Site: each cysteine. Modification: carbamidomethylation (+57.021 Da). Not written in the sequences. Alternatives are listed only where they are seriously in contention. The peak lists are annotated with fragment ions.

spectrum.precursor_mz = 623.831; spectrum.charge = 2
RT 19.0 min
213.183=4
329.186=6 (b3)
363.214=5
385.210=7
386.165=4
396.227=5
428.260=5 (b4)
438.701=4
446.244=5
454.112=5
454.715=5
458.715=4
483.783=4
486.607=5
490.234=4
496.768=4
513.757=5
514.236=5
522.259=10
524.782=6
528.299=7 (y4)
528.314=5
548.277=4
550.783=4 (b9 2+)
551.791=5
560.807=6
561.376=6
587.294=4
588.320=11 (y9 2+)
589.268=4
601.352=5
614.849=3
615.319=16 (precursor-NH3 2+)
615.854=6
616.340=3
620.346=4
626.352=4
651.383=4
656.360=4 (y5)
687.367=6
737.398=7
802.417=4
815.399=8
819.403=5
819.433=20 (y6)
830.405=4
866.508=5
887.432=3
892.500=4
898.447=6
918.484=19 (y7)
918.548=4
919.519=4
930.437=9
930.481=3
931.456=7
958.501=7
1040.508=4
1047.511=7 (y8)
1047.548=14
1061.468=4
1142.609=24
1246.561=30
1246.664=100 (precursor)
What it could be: {"AKEVYQMIHK": "99%"}
Modified residues: none
Molecular formula: C56H91N15O15S
Order not fixed by the main ion series: M7-H9

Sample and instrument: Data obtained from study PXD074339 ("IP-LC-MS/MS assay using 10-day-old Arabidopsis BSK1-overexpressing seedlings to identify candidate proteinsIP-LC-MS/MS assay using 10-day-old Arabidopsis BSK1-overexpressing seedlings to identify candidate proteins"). Organism: Arabidopsis thaliana. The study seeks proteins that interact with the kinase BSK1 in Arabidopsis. Recorded for this sample: material: seedlings; time: 10 days; extract: anti-GFP immunoprecipitation. Enzymatic digestion was performed using trypsin. The fragmentation method was CID, and the measurements were made on timsTOF Pro.